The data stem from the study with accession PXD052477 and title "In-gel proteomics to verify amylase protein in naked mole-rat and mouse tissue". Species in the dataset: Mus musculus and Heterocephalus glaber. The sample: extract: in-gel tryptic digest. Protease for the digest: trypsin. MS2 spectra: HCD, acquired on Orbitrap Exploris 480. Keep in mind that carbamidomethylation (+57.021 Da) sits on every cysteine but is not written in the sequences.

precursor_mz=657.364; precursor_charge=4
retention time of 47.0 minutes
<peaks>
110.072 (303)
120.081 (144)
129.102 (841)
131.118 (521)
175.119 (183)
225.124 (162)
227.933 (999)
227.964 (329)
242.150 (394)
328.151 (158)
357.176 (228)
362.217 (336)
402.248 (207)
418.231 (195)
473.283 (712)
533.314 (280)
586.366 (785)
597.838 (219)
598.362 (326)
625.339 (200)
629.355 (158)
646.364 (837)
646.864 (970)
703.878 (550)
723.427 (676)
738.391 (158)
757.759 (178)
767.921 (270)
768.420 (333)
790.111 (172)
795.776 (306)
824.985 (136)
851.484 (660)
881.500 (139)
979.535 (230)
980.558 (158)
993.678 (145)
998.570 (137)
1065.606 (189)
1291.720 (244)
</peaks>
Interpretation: LQDFKSFLLKDPETIQHLANLR
Probability: 99%
Close rivals: none in contention
PTMs: none
Calculated mass: 2625.4279 Da
Intensity explained: 66%
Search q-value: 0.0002
Neutral mass: 2625.427 Da
Residues the ladder does not order: L1-Q2, F4-L8, T14-I15, N20-L21
Peak labels: y_1 = 175.119, y_3 = 402.248, y_4 = 473.283, y_5 = 586.366, y_6 = 723.427, y_6²⁺ = 362.217, y_7 = 851.484, y_9 = 1065.606, y_9²⁺ = 533.314, y_10²⁺ = 597.838, y_11 = 1291.720, y_11²⁺ = 646.364, y_12²⁺ = 703.878, y_13²⁺ = 767.921, y_20³⁺ = 795.776, b_2 = 242.150, b_3 = 357.176, b_8 = 979.535, b_2-NH3 = 225.124, internal-PET = 328.151, immonium H = 110.072, immonium F = 120.081, y_11²⁺ 13C = 646.864, y_13²⁺ 13C = 768.420